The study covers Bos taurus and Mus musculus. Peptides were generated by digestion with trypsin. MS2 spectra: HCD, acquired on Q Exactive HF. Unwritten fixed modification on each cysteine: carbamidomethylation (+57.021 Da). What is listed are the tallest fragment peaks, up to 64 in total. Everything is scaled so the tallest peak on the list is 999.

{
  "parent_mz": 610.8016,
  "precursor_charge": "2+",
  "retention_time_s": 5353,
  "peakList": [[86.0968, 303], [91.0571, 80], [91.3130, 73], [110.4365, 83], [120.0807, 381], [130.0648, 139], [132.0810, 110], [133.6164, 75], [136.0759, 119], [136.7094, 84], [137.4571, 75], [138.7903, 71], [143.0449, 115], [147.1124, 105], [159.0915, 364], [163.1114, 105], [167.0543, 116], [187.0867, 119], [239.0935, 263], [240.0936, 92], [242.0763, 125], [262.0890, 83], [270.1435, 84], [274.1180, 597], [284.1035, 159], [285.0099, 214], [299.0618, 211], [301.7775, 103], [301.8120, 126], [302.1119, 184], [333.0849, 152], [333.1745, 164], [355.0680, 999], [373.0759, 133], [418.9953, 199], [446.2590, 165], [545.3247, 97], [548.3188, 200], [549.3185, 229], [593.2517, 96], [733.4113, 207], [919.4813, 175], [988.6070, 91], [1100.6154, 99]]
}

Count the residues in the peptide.
10 residues.

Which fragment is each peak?
ion	m/z
imm. L/I	86.10
y1+	147.11
imm. W	159.09
a2+	274.12
b2-H2O+	284.10
b2+	302.11
y3+	333.17
y4+	446.26
y5+	545.32
y7+	733.41
y8+	919.48

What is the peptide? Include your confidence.
DWWSTVLGEK (confidence 0.99)

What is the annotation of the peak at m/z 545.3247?
m/z 545.3247, ion y5+, the last 5 residues (VLGEK), charge 1+.

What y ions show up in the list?
y1, y3, y4, y5, y7 and y8.

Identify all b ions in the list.
b2.